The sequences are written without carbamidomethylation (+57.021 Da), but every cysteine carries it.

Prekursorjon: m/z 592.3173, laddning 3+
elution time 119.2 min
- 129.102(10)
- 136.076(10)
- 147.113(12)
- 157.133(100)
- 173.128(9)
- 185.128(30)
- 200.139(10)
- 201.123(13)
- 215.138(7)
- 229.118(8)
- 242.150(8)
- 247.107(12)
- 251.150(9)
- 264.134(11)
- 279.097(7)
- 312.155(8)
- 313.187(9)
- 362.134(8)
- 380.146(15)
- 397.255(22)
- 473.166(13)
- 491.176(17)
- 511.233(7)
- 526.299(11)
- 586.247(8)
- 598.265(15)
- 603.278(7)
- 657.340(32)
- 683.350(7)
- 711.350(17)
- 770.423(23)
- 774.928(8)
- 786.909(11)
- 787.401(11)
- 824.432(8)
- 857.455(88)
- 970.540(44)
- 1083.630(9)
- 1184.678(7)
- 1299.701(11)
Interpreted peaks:
147.113,y1
397.255,y3
526.299,y4
657.340,y5
770.423,y6
857.455,y7
970.540,y8
1083.630,y9
1184.678,y10
1299.701,y11
185.128,b2
313.187,b3
129.102,y1-H2O
786.909,y13-H2O(2+)
787.401,b7-H2O
157.133,a2
173.128,IS-CO internal
201.123,IS internal
215.138,TL internal
242.150,LQ internal
251.150,HL internal
279.097,YD internal
362.134,YDT-H2O internal
380.146,YDT internal
511.233,LMEH internal
136.076,imm(Y)
What it could be:
* ALQYDTLISLMEHLK - 0.99
Modifications: none | Error: -1.9 ppm | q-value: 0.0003 | Order not fixed by the main ion series: A1-L2, H13-L14

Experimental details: The digestion used trypsin. Which instrument and fragmentation? Orbitrap Exploris 480 and HCD.